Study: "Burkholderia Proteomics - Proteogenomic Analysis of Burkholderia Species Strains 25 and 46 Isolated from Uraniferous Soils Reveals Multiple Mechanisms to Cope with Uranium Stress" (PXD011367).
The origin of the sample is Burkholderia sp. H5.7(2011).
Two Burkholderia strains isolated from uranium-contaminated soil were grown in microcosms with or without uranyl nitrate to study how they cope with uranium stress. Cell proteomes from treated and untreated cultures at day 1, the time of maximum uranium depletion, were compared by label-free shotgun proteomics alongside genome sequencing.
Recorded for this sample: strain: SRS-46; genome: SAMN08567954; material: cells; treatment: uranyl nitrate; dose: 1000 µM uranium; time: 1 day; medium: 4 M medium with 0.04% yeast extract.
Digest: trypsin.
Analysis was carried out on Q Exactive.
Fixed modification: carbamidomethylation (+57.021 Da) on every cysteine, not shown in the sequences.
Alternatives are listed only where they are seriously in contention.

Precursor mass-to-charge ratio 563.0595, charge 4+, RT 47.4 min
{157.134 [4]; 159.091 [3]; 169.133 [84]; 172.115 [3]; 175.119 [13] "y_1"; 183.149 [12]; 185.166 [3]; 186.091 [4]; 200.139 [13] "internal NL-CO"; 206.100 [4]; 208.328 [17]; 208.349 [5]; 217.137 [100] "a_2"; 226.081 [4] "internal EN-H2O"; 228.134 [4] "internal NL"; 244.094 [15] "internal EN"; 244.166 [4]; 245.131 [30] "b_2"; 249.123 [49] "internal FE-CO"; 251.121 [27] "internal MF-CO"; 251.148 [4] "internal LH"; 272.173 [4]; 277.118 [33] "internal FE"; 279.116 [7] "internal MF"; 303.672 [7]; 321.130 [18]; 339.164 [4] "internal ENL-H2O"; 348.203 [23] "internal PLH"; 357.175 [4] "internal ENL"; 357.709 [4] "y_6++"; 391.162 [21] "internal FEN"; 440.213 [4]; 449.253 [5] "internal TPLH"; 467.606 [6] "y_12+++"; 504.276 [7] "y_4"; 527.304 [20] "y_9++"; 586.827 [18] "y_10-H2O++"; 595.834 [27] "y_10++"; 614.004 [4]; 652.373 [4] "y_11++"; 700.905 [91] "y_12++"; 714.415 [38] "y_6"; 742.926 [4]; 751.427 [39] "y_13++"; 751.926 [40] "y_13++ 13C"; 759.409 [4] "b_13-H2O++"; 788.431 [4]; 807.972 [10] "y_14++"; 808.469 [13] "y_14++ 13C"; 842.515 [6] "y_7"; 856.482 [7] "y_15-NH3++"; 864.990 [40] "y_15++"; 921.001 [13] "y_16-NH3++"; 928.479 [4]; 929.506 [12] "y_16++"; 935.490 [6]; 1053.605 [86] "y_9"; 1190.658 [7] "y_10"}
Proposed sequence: IMFENLTPLHPNKPLSLER
Certainty: very strong, 99%
Theoretical neutral mass: 2248.2038 Da | Intensity explained: 81% | Stretches of unproven order: I1-M2, P11-N12, P14-L15, S16-E18